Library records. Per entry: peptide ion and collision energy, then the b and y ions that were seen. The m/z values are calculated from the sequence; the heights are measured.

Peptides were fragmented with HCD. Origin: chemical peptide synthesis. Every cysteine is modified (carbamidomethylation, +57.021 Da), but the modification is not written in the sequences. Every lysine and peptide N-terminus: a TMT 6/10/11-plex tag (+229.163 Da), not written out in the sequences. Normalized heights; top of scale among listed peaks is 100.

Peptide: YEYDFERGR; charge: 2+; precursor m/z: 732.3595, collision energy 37
{175.119, 19} = y1
{232.140, 21} = y2
{332.680, 2} = y5++
{388.242, 12} = y3
{393.234, 21} = b1
{517.284, 1} = y4
{522.276, 32} = b2
{616.793, 9} = b7++
{645.304, 10} = b8++
{664.353, 30} = y5
{685.339, 11} = b3
{779.379, 2} = y6
{800.366, 100} = b4
{942.443, 7} = y7
{947.435, 16} = b5
{1071.485, 4} = y8
{1076.477, 22} = b6
{1232.578, 4} = b7

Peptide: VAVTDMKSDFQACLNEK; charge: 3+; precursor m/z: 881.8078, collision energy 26
{329.239, 37} = b1
{376.276, 53} = y1
{400.276, 37} = b2
{499.344, 23} = b3
{505.318, 13} = y2
{600.392, 10} = b4
{602.362, 17} = b7++
{619.361, 20} = y3
{645.878, 7} = b8++
{703.392, 100} = b9++
{715.419, 57} = b5
{732.445, 17} = y4
{776.926, 13} = b10++
{840.955, 43} = b11++
{846.459, 7} = b6
{876.474, 57} = b12++
{892.476, 30} = y5
{899.482, 7} = y11++
{956.489, 23} = b13++
{963.513, 27} = y6
{965.002, 50} = y12++
{1013.031, 10} = b14++
{1022.516, 7} = y13++
{1070.053, 10} = b15++
{1073.040, 17} = y14++
{1091.572, 13} = y7
{1122.574, 10} = y15++
{1158.092, 43} = y16++
{1238.640, 43} = y8
{1353.667, 10} = y9
{1405.776, 7} = b9
{1440.699, 13} = y10

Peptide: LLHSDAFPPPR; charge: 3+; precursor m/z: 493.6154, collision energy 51
{175.119, 35} = y1
{185.116, 1} = y3++
{233.642, 1} = y4++
{272.172, 18} = y2
{297.202, 14} = b3++
{340.718, 7} = b4++
{343.254, 100} = b1
{369.224, 27} = y3
{398.232, 16} = b5++
{433.750, 1} = b6++
{456.338, 94} = b2
{466.277, 26} = y4
{593.397, 4} = b3
{613.346, 2} = y5
{680.429, 1} = b4
{684.383, 3} = y6
{795.456, 3} = b5

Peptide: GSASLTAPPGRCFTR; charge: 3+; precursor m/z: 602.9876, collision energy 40
{175.119, 55} = y1
{276.167, 4} = y2
{287.192, 7} = b1
{374.224, 13} = b2
{423.235, 5} = y3
{445.261, 26} = b3
{447.224, 5} = y7++
{495.751, 25} = y8++
{531.269, 12} = y9++
{532.293, 100} = b4
{581.793, 5} = y10++
{583.266, 12} = y4
{612.849, 4} = b11++
{638.335, 5} = y11++
{645.377, 58} = b5
{681.851, 4} = y12++
{692.864, 2} = b12++
{717.370, 5} = y13++
{739.367, 1} = y5
{746.425, 50} = b6
{760.886, 5} = y14++
{766.398, 2} = b13++
{796.388, 2} = y6
{816.922, 10} = b14++
{817.462, 26} = b7
{893.441, 8} = y7
{990.494, 15} = y8
{1061.531, 4} = y9
{1162.579, 4} = y10
{1275.663, 1} = y11

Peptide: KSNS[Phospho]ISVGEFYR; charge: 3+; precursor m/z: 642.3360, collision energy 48
{175.119, 100} = y1
{294.218, 13} = b1++
{337.734, 21} = b2++
{338.182, 14} = y2
{394.755, 37} = b3++
{485.251, 35} = y3
{587.428, 7} = b1
{614.293, 3} = y4
{671.315, 19} = y5
{674.460, 2} = b2
{770.383, 7} = y6
{788.503, 8} = b3
{857.415, 19} = y7
{970.499, 6} = y8

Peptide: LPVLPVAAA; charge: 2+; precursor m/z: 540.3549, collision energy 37
{161.092, 8} = y2
{232.129, 2} = y3
{343.254, 19} = b1
{428.250, 1} = y5
{440.307, 2} = b2
{539.375, 29} = b3
{652.460, 100} = b4
{749.512, 2} = b5
{848.581, 7} = b6
{919.618, 2} = b7